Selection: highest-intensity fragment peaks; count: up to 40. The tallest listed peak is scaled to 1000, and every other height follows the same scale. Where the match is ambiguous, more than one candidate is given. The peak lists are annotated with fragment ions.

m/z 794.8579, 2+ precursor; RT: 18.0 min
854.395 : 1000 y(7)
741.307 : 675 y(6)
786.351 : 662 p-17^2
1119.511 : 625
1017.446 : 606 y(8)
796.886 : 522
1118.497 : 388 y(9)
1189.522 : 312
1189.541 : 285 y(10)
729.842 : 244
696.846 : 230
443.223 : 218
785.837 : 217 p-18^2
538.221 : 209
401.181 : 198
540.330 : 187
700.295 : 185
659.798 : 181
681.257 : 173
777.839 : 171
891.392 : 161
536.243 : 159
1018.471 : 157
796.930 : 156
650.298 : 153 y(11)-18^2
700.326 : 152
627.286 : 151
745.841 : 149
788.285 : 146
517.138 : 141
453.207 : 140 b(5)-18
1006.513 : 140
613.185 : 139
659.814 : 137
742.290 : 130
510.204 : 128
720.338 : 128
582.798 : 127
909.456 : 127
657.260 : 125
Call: EAAQATYIDSYNSR (confidence 90%)
Modifications: none; Mass error: -9.6 ppm; Explained intensity: 41%; Backbone bonds with an ion: 5 of 13; Observed mass: 1587.701 Da; Order taken from the database: E1-Q4, D9-R14

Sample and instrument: Recorded for this sample: organism: Macaca fascicularis; material: sperm. Protease: trypsin. Spectrometer: timsTOF Pro.